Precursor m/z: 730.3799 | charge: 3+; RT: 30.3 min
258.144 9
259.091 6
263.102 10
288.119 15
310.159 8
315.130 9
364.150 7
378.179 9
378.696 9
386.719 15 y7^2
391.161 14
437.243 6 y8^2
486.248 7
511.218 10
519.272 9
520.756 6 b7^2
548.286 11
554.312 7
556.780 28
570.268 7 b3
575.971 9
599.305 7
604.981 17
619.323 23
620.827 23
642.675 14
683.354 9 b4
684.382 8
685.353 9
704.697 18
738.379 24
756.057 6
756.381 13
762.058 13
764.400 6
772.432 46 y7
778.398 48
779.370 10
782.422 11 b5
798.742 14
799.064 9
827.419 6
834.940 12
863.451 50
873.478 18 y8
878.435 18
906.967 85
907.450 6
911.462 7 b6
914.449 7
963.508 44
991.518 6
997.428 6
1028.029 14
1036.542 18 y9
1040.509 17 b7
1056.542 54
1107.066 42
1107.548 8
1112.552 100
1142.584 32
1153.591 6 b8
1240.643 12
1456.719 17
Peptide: SK(+226.08)QLVEELYTPNLTATR (probable, 90%)
Mods: biotinylation on K2 | Formula: C96H157N25O31S | Theoretical neutral mass: 2188.1198 Da | Precursor error: -0.9 ppm | Bonds covered: 8 of 16 | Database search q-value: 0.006 | Termini: one end was not made by the enzyme | Residues whose order the peaks leave open: S1-Q3, P11-R17

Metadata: The sample was prepared from Myxococcus xanthus. Conditions of this sample: material: cells; treatment: biotin 100 µM and cephalexin 35 µg/ml; time: 4 h; medium: 1% CTT liquid medium; extract: streptavidin enrichment of biotinylated proteins, on-bead tryptic digest. Proteolysis: trypsin. Instrument and fragmentation method: Orbitrap Exploris 480, HCD.